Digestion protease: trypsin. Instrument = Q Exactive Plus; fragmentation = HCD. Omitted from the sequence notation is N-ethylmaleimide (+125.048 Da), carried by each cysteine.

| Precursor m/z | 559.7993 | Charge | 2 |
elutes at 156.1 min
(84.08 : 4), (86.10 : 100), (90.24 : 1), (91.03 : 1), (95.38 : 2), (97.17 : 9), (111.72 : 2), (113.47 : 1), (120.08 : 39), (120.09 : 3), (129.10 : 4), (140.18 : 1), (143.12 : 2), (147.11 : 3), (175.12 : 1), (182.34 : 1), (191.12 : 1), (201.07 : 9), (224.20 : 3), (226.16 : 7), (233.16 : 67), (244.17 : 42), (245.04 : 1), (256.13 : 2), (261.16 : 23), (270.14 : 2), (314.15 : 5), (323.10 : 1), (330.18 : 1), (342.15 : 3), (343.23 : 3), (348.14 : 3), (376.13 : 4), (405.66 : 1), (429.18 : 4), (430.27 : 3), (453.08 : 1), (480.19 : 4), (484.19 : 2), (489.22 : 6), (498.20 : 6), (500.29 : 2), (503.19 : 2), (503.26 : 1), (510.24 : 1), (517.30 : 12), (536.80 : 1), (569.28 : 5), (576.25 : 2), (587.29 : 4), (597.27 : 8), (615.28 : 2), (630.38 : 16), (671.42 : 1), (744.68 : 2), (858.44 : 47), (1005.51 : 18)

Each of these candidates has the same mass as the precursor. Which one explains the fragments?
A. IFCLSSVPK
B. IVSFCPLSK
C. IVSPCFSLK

Final answer: A, IFCLSSVPK. Matched b and y ions: 11 for A, 3 for B and 3 for C.

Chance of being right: 99%
Fragment ions:
86.10: imm(L/I)
233.16: a2
858.44: y7
244.17: y2
120.08: imm(F)
261.16: b2
1005.51: y8
630.38: y6
517.30: y5
226.16: y2-H2O
489.22: b3
314.15: CL-CO internal
84.08: imm(K-NH3)
129.10: y1-H2O
429.18: CLS internal
376.13: FC internal
342.15: CL internal
348.14: FC-CO internal
343.23: y3
430.27: y4
147.11: y1
576.25: FCLS internal
503.26: y8++